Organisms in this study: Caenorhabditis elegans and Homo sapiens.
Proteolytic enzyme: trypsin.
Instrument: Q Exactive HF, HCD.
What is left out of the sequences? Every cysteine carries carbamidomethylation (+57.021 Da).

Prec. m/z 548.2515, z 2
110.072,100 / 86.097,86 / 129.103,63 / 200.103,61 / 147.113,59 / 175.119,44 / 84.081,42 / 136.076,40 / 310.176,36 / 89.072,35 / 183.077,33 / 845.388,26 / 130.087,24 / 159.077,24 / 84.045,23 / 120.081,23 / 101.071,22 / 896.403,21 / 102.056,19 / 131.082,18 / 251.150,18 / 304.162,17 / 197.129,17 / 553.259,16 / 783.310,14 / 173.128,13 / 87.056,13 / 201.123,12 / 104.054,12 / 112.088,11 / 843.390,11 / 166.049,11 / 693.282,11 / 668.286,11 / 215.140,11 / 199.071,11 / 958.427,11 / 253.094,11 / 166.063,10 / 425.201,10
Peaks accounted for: 147.113: y1 +K | 310.176: y2 +Y | 425.201: y3 +D | 553.259: y5 +GA | 668.286: y6 +D | 783.310: y7 +D | 896.403: y8 +L | 200.103: b2 +AQ | 129.103: y1-H2O | 130.087: y1-NH3 | 183.077: b2-NH3 | 84.045: Imm-Q-NH3 | 84.081: Imm-K-NH3 | 86.097: Imm-L/I | 101.071: Imm-Q | 136.076: Imm-Y
ID: AQLDDGADYK, probability 99%
Modifications: none
Formula: C46H70N12O19
Theoretical neutral mass: 1094.4880 Da
Share of listed intensity explained: 53%
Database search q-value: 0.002
Protein match: Muscle M-line assembly protein unc-89 (unc-89, O01761)
Order taken from the database: A1-Q2, G6-A7